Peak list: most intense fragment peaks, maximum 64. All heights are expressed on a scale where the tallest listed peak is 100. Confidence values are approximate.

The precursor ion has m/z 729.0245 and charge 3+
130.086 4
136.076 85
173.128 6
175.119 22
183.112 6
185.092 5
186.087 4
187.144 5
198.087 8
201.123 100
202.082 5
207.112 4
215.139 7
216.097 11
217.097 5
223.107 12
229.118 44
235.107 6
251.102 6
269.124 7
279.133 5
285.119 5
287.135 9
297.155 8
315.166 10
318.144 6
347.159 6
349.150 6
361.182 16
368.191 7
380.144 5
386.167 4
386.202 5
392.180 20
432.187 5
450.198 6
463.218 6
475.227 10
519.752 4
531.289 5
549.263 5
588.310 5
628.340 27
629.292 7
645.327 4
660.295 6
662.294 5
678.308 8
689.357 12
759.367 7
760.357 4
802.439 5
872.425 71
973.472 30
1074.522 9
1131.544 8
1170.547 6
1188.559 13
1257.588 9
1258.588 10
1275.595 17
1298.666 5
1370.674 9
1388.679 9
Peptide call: DLFANTVLSGGSTMYPGIADR
Assignment confidence: good
Modified residues: none; Mass error: -0.2 ppm; Matched intensity: 44%; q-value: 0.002; Source protein: Beta-actin-like protein 2 (Actbl2, Q8BFZ3); Residues: 293-313; Neutral mass: 2184.052 Da
Fragment ions: imm. Y at 136.076, y1 at 175.119, a2 at 201.123, int SGG at 202.082, b2 at 229.118, int ANT-H2O at 269.124, int ANT at 287.135, int NTV-H2O at 297.155, int NTV at 315.166, int YPG at 318.144, y3 at 361.182, int ANTV at 386.202, y5 at 531.289, y6 at 628.340

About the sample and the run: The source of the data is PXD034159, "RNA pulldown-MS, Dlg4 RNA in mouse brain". Sample: Mus musculus. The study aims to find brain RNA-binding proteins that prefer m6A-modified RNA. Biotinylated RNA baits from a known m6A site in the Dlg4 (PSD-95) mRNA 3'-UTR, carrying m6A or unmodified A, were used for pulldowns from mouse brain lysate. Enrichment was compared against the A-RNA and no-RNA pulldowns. Protein digestion was performed with trypsin. The mass spectrometer was Q Exactive HF.